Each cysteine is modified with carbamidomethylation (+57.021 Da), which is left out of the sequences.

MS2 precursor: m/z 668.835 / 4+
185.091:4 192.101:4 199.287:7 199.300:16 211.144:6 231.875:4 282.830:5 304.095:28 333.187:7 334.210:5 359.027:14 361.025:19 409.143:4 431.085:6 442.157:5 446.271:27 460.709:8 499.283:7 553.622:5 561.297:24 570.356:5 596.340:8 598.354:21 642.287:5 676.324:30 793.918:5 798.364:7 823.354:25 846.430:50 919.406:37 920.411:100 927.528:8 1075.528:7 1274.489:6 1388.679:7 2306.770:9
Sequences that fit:
- VDKGVVPLAGTDNETTTQGLDDLASR [strong]
Modified residues: none; Elemental formula: C111H186N32O44; Calculated monoisotopic mass: 2671.3301 Da; Share of listed intensity explained: 34%; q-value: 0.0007; Organism: Schistosoma mansoni
Assignments:
192.101,b4-NH3^2+
333.187,y3
446.271,y4
499.283,b5
561.297,y5
570.356,a6
598.354,b6
676.324,y6
846.430,y8
1075.528,y10

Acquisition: Origin (species): Schistosoma mansoni. Conditions of this sample: material: esophageal fragment of adult worm; time: adult, 45 days after mouse infection. Enzyme: trypsin. Which instrument? Q Exactive HF.